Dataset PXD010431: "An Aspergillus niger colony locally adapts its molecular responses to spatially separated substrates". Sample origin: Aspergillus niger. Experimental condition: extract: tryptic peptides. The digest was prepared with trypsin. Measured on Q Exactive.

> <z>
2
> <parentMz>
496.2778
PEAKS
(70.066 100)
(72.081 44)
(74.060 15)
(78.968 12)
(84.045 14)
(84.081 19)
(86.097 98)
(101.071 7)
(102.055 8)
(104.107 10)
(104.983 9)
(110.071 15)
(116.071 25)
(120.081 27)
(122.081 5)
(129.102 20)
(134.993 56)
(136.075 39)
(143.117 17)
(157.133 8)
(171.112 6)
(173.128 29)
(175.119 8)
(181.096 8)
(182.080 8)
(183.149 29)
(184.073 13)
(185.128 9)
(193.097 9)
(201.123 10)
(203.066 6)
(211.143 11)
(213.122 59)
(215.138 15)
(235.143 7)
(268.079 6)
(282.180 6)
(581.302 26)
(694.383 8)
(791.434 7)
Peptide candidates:
1. TVPIAYATR - low
Neutral mass: 990.541 Da
Labelled peaks:
| m/z | ion |
|---|---|
| 70.066 | Imm-P |
| 86.097 | Imm-L/I |
| 72.081 | Imm-V |
| 136.075 | Imm-Y |
| 173.128 | a2 |
| 183.149 | internal-PI-CO |
| 581.302 | y5 |
| 74.060 | a1 |
| 211.143 | internal-PI |
| 201.123 | b2 |
| 185.128 | internal-IA |
| 175.119 | y1 |
| 157.133 | internal-IA-CO |
| 694.383 | y6 |
| 791.434 | y7 |
| 282.180 | internal-PIA |